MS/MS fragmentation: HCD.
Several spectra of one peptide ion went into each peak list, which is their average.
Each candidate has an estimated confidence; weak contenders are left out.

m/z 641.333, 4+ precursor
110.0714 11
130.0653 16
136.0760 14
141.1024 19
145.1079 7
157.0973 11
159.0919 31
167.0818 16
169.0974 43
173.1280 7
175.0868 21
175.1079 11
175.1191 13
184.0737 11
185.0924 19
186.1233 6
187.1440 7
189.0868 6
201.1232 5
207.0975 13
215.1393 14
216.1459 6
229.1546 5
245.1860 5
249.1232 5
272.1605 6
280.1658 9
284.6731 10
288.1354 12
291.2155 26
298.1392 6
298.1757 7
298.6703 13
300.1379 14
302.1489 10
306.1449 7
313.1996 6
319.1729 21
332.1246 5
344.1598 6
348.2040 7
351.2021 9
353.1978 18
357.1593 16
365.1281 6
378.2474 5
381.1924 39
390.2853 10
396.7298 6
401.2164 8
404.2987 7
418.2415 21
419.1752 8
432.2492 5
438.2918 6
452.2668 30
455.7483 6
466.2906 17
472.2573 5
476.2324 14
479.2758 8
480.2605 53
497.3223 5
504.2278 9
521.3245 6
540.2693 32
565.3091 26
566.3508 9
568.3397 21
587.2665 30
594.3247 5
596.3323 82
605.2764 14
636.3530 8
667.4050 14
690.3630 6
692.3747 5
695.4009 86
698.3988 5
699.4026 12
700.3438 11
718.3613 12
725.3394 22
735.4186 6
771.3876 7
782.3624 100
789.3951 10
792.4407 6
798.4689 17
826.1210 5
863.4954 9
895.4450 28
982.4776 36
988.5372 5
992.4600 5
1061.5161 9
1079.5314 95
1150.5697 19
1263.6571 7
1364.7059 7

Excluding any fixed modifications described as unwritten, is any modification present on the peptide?
Yes, list an iTRAQ 4-plex tag on the N-terminus and carbamidomethylation on C18.

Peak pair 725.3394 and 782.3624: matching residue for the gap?
Measured gap 57.0230 versus residue mass 57.0215: a match to glycine (G).

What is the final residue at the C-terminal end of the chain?
R = arginine.

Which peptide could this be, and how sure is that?
#1 (+144.10)-APPWVPAMGFTLAPSLGC(+57.02)FVGSR (almost certain)

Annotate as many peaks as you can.
* 782.36 = y7
* 1079.53 = y10
* 695.40 = b5
* 596.33 = b4
* 480.26 = internal PPWV
* 169.10 = internal PA
* 381.19 = internal PPW
* 982.48 = y9
* 540.27 = y10 2+
* 159.09 = Imm-W
* 895.45 = y8
* 565.31 = y5
* 725.34 = y6
* 319.17 = y3
* 568.34 = a4
* 418.24 = y4
* 185.09 = internal PS
* 1150.57 = y11
* 141.10 = internal PA-CO
* 167.08 = internal PS-H2O
* 357.16 = internal PAMG
* 605.28 = internal PAMGFT
* 215.14 = internal TL
* 667.41 = a5
* 300.14 = internal PAM
* 175.12 = y1
* 288.14 = internal GFT-H2O
* 157.10 = internal VG
* 302.15 = y3-NH3
* 1061.52 = y10-H2O
* 504.23 = internal PAMGF
* 280.17 = internal PSL-H2O
* 863.50 = b7
* 401.22 = y4-NH3
* 306.14 = internal GFT
* 145.11 = cleaved tag
* 187.14 = internal TL-CO
* 298.18 = internal PSL
* 173.13 = internal SL-CO
* 1263.66 = y12
* 1364.71 = y13
* 216.15 = b1
* 365.13 = internal GC(+57.02)F
* 313.20 = b2
* 201.12 = internal SL
* 249.12 = internal FT

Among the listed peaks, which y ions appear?
y1, y3, y4, y5, y6, y7, y8, y9, y10, y11, y12 and y13.